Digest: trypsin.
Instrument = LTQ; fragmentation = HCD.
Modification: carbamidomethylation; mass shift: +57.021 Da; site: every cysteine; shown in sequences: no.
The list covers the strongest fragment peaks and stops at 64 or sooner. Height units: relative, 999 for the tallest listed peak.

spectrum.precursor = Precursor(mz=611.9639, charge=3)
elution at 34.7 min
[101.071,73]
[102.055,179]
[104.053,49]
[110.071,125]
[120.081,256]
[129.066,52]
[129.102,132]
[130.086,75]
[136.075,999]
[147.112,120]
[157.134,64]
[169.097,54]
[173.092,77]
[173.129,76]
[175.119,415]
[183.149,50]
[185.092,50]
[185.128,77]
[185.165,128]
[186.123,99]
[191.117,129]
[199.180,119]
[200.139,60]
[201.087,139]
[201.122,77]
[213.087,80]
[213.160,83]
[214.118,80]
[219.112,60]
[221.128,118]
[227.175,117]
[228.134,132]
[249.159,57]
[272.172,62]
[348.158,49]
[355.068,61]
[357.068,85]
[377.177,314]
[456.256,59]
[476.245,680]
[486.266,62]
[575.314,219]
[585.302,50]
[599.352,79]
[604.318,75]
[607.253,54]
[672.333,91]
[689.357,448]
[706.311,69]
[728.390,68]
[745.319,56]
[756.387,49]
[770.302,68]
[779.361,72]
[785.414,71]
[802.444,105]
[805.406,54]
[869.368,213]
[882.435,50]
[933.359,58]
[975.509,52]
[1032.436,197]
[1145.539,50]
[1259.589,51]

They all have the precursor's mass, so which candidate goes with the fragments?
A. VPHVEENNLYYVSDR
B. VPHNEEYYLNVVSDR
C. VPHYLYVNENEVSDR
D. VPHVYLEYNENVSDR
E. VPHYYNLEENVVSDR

B, peptide VPHNEEYYLNVVSDR. Matched b and y ion counts: 3 for A, 11 for B, 3 for C, 3 for D and 7 for E.

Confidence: firm, 99%
Peaks accounted for: 136.075 -> Imm-Y | 476.245 -> y4 | 689.357 -> y6 | 175.119 -> y1 | 377.177 -> y3 | 575.314 -> y5 | 869.368 -> b7 | 1032.436 -> b8 | 102.055 -> Imm-E | 228.134 -> int. LN | 110.071 -> Imm-H | 802.444 -> y7 | 186.123 -> int. NV-CO | 672.333 -> y6-NH3 | 214.118 -> int. NV | 785.414 -> y7-NH3 | 706.311 -> b6 | 200.139 -> int. LN-CO | 1259.589 -> b10 | 1145.539 -> b9